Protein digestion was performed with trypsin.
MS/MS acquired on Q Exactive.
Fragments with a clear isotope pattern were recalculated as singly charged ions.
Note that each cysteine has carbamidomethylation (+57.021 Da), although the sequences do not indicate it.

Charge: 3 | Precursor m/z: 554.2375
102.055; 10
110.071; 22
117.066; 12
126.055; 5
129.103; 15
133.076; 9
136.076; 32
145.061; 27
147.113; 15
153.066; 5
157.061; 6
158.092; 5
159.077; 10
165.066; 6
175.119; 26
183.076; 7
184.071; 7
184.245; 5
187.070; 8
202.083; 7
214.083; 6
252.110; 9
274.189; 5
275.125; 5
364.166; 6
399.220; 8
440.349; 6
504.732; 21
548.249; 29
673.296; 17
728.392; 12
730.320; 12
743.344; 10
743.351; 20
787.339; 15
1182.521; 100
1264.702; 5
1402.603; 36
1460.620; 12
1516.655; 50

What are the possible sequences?
SGGGGYSSGGGGGYNRDR (prob. 99%)

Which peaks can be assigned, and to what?
a2 117.07, Imm-Y 136.08, b2 145.06, y1-17 158.09, y1 175.12, b3-18 184.07, b3 202.08, y10^2+ 504.73, y11^2+ 548.25, y13^2+ 673.30, y15^2+ 730.32, y17^2+ 787.34, y12 1182.52, y14 1402.60, y16 1516.66

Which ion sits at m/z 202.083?
The ion at m/z 202.083 is b3, corresponding to the first 3 residues (SGG), charge 1+.

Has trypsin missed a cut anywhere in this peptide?
After R16; 1 in total.

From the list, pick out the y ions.
y1, y10, y11, y12, y13, y14, y15, y16 and y17.

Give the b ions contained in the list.
b2 and b3.